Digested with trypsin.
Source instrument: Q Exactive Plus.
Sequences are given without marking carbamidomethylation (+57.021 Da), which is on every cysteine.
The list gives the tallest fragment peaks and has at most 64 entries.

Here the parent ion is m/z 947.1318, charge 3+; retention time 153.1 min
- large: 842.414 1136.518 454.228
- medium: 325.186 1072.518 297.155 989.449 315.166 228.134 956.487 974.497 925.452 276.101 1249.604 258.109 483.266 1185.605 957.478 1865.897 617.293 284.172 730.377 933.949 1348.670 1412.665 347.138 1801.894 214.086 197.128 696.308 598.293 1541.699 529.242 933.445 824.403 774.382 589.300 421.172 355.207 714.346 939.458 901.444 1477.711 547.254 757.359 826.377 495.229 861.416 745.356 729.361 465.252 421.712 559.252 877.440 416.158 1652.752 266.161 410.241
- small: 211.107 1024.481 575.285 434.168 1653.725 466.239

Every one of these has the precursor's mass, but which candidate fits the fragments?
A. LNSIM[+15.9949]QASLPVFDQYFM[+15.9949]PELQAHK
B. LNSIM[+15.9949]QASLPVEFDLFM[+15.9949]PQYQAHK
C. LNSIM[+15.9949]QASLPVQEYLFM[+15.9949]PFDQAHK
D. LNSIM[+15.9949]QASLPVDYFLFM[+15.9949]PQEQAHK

Answer: C (LNSIM[+15.9949]QASLPVQEYLFM[+15.9949]PFDQAHK). Matches (b and y ions) = 11 for A, 11 for B, 21 for C and 11 for D.

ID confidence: very high
Identified fragments: int. PV = 197.128 | b2-NH3 = 211.107 | b2 = 228.134 | int. QE = 258.109 | y2-H2O = 266.161 | int. M[+15.9949]Q = 276.101 | y2 = 284.172 | b3-H2O = 297.155 | b3 = 315.166 | int. PVQ = 325.186 | int. M[+15.9949]QA = 347.138 | y3 = 355.207 | b4-H2O = 410.241 | int. QEY = 421.172 | y7(2+) = 421.712 | int. M[+15.9949]QAS = 434.168 | int. PVQE = 454.228 | y4-NH3 = 466.239 | y4 = 483.266 | y8(2+) = 495.229 | int. PFDQA = 559.252 | b5 = 575.285 | y5 = 598.293 | int. PVQEY = 617.293 | int. PFDQAH = 696.308 | int. PVQEYL = 730.377 | y6 = 745.356 | b7-NH3 = 757.359 | b7 = 774.382 | y7-H2O = 824.403 | y13-H2O(2+) = 826.377 | y7 = 842.414 | b8 = 861.416 | y15-CH4SO(2+) = 901.444 | y8-CH4SO = 925.452 | y15(2+) = 933.445 | y15(2+)+i = 933.949 | b9-H2O = 956.487 | b9-NH3 = 957.478 | b9 = 974.497 | y8 = 989.449 | y9-CH4SO = 1072.518 | y9 = 1136.518 | y10-CH4SO = 1185.605 | y10 = 1249.604 | y11-CH4SO = 1348.670 | y11 = 1412.665 | y12-CH4SO = 1477.711 | y12 = 1541.699 | y13-NH3 = 1652.752 | y15-CH4SO = 1801.894 | y15 = 1865.897